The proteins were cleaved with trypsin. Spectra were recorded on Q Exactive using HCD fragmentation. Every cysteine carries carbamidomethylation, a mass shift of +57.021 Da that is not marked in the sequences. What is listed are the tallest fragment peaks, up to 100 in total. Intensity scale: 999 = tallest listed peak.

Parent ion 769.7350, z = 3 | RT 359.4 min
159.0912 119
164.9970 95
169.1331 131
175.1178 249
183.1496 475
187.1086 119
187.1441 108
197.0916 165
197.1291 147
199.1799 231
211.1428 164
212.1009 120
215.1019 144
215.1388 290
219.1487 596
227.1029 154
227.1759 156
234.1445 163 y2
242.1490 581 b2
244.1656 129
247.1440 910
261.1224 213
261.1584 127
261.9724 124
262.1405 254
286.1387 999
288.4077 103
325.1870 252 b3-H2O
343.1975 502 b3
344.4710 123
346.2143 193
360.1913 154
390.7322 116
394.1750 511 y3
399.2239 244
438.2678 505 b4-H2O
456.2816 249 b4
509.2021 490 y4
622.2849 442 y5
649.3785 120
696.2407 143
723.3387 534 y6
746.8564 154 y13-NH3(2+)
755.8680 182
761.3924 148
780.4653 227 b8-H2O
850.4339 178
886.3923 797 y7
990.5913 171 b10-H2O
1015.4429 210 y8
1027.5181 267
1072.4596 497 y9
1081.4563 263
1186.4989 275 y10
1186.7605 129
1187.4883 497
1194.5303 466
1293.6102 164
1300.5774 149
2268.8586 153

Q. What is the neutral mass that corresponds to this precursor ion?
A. The neutral mass is 2306.183 Da, from (m/z − 1.00728) × 3.

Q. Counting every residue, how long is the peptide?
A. A total of 21 residues.

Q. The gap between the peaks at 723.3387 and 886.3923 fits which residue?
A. The match is tyrosine (Y): gap 163.0536, residue mass 163.0633.

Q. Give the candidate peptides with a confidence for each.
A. IQTLIGATPLLNGEYTIDCSK - high, 99%

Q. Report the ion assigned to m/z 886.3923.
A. At m/z 886.3923: y7, corresponding to the last 7 residues (YTIDCSK), charge 1+.

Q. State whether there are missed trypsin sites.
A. No site was missed.

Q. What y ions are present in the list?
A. y2, y3, y4, y5, y6, y7, y8, y9 and y10.

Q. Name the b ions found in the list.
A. b2, b3 and b4.